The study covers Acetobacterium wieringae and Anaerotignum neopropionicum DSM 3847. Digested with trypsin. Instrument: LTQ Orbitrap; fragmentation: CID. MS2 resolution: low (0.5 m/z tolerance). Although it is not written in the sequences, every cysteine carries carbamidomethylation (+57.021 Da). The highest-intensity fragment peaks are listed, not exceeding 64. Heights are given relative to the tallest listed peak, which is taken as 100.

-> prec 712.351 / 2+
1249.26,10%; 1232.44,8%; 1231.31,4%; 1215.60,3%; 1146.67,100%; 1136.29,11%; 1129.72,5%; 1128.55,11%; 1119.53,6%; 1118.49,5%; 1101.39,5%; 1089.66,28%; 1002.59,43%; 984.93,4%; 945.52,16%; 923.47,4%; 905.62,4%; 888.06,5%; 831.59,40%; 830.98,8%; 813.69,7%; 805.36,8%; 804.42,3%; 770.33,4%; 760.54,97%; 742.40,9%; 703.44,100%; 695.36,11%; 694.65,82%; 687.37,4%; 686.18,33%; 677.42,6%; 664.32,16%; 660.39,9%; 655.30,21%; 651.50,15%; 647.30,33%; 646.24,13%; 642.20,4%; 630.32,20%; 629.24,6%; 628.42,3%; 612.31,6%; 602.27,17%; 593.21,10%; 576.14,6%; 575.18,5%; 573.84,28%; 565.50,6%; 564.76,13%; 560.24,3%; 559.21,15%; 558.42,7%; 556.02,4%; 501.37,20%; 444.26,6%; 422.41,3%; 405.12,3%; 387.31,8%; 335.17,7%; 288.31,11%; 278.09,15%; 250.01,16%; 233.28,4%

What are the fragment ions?
* 288.31 = y2
* 387.31 = y3
* 501.37 = y4
* 602.27 = y5
* 760.54 = y7
* 831.59 = y8
* 945.52 = y9
* 1002.59 = y10
* 1089.66 = y11
* 1146.67 = y12
* 573.84 = y12^2
* 655.30 = y13^2
* 278.09 = b2
* 335.17 = b3
* 422.41 = b4
* 593.21 = b6
* 664.32 = b7
* 923.47 = b10
* 742.40 = y7-H2O
* 1128.55 = y12-H2O
* 405.12 = b4-NH3
* 575.18 = b6-H2O
* 576.14 = b6-NH3
* 646.24 = b7-H2O
* 647.30 = b7-NH3
* 804.42 = b9-H2O
* 805.36 = b9-NH3
* 905.62 = b10-H2O
* 1118.49 = b12-H2O
* 1119.53 = b12-NH3
* 250.01 = a2

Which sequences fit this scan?
1. NYGSGNAGTTNVLR (prob. 99%)

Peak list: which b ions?
b2, b3, b4, b6, b7 and b10.

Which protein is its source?
Glycerol-3-phosphate acyltransferase (plsY, A0A1F2PG14, Acetobacterium wieringae), residues 36 to 49.

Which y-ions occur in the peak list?
y2, y3, y4, y5, y7, y8, y9, y10, y11, y12 and y13.

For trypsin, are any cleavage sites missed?
No.